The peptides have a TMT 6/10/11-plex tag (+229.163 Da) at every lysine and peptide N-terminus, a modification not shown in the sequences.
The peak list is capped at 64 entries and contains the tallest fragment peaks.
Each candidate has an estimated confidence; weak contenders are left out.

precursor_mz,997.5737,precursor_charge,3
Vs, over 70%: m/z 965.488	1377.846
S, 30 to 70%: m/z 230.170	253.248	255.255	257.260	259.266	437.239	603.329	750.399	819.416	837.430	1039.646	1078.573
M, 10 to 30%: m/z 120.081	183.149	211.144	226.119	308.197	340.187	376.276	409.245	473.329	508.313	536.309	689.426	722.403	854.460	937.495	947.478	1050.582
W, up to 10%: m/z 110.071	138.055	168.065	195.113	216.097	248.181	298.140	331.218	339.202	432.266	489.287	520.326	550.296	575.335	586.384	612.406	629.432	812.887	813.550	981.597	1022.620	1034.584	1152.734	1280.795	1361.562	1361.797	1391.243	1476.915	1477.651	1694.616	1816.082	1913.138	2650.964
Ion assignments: 120.081 = imm F, 183.149 = int. LP-CO, 195.113 = int. PP, 211.144 = int. LP, 216.097 = int. SQ, 226.119 = int. PQ, 230.170 = whole tag, 298.140 = int. PEA, 308.197 = int. LPP, 331.218 = b1, 339.202 = int. QLP, 340.187 = int. PLE, 376.276 = y1, 432.266 = b2, 437.239 = int. PPLE, 473.329 = y2, 489.287 = b3, 520.326 = y7++, 536.309 = int. PPLEV, 575.335 = a4, 603.329 = b4, 612.406 = y3-NH3, 629.432 = y3, 689.426 = y10++, 722.403 = a5, 750.399 = b5, 813.550 = y5, 819.416 = b6-H2O, 837.430 = b6, 937.495 = a7, 947.478 = b7-H2O, 965.488 = b7, 1022.620 = y7-NH3, 1039.646 = y7, 1050.582 = a8, 1078.573 = b8, 1152.734 = y8, 1280.795 = y9, 1377.846 = y10, 1476.915 = y11, 1816.082 = y14, 1913.138 = y15
Rank 1: TTGNFSQLPPLEVPQLPEALRPK
Estimated confidence: high
Mods: only the fixed ones
Backbone bonds with an ion: 18 of 22
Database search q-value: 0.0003
Precursor neutral mass: 2989.699 Da
Order not fixed by the main ion series: P10-E12, P17-E18, A19-L20

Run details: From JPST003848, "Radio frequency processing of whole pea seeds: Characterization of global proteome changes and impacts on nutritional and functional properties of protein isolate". The sample under study is from Lathyrus oleraceus subsp. oleraceus. Recorded for this sample: material: seed protein isolate. The enzyme used for digestion was trypsin. The experiment used Q Exactive as its mass spectrometer.